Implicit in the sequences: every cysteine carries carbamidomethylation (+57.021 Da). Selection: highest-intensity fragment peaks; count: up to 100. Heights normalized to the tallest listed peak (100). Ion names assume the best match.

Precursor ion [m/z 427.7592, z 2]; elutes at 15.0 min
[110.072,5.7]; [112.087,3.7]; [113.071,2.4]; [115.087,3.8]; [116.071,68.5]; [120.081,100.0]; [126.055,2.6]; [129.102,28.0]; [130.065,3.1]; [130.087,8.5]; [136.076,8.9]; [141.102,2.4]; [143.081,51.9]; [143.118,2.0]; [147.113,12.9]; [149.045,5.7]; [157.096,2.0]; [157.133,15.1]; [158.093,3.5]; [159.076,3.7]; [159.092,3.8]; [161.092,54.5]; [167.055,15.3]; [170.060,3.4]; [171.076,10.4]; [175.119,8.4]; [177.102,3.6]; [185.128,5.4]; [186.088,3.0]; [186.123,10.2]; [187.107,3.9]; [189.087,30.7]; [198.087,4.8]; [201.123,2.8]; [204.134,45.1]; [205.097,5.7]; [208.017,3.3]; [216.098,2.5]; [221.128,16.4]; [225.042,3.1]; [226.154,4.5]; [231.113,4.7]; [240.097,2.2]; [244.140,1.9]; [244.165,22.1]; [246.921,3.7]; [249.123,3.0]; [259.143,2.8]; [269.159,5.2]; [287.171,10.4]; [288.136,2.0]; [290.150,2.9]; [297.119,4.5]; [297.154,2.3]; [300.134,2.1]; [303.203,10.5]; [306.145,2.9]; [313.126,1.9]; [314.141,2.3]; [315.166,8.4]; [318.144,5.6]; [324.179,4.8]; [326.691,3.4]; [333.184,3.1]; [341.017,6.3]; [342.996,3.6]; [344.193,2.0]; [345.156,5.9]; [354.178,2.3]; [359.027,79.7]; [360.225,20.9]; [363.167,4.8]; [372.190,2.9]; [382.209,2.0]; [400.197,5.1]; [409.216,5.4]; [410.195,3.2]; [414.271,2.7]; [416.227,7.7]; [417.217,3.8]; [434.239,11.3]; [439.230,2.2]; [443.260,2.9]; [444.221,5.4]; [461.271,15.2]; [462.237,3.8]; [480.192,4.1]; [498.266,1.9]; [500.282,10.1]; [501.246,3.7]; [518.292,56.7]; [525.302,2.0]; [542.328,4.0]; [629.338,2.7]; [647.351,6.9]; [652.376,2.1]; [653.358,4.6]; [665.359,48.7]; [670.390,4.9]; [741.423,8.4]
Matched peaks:
| m/z | ion |
|---|---|
| 147.113 | y1+ +K |
| 244.165 | y2+ +P |
| 414.271 | y4+ +GL |
| 542.328 | y5+ +Q |
| 670.390 | y6+ +Q |
| 741.423 | y7+ +A |
| 185.128 | b2+ +LA |
| 498.266 | b5+ +QQG |
| 129.102 | y1-H2O+ |
| 130.087 | y1-NH3+ |
| 226.154 | y2-H2O+ |
| 525.302 | y5-NH3+ |
| 653.358 | y6-NH3+ |
| 157.133 | a2+ |
Peptide: LAQQGLPK, probability 0.90
Elemental formula: C38H67N11O11
Calculated mass: 853.5022 Da
Bonds covered: 7 of 7
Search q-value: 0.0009
Precursor neutral mass: 853.504 Da

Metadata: Peptides were produced with trypsin as the protease. Measured on Q Exactive (HCD).